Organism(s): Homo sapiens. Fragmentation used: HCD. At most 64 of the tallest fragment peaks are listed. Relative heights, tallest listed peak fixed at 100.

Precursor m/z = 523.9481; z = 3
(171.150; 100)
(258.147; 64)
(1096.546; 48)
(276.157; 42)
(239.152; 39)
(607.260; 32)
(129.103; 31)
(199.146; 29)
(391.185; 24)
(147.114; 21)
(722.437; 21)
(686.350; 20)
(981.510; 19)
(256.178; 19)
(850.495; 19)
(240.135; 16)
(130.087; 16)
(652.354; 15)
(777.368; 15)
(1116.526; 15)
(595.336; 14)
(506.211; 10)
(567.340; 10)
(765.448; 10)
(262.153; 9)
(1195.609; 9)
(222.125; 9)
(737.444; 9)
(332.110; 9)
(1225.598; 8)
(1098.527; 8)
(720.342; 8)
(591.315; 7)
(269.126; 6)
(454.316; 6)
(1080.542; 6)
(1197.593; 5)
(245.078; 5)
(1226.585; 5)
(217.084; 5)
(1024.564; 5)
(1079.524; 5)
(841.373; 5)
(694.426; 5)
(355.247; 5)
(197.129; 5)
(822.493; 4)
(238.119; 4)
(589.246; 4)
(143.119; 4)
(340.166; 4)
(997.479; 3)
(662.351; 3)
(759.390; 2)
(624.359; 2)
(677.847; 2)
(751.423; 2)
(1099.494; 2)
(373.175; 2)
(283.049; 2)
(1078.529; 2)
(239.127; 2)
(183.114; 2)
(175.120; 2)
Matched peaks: y1 = 147.114, y2 = 276.157, y3 = 391.185, y4 = 506.211, y5 = 607.260, y6 = 720.342, y7 = 777.368, y11 = 1116.526, y13^2 = 686.350, b2 = 199.146, b4 = 454.316, b7 = 722.437, b9 = 850.495, y1-H2O = 129.103, y1-NH3 = 130.087, y2-H2O = 258.147, y3-H2O = 373.175, y5-H2O = 589.246, y11-NH3 = 1099.494, a2 = 171.150, int(TD) = 217.084, int(DE) = 245.078, int(VR) = 256.178, int(PGN) = 269.126, int(TDD) = 332.110, int(PGNA) = 340.166, int(VVR) = 355.247
Shortlist:
  VVVRPGNAGLTDDEK | 99%
Modified residues: none
Elemental formula: C66H112N20O24
Calculated mass: 1568.8158 Da
Error: +4.2 ppm
Protein match: Enolase-phosphatase E1 (ENOPH1, Q9UHY7)
Position in protein: 229-243
Measured neutral mass: 1568.822 Da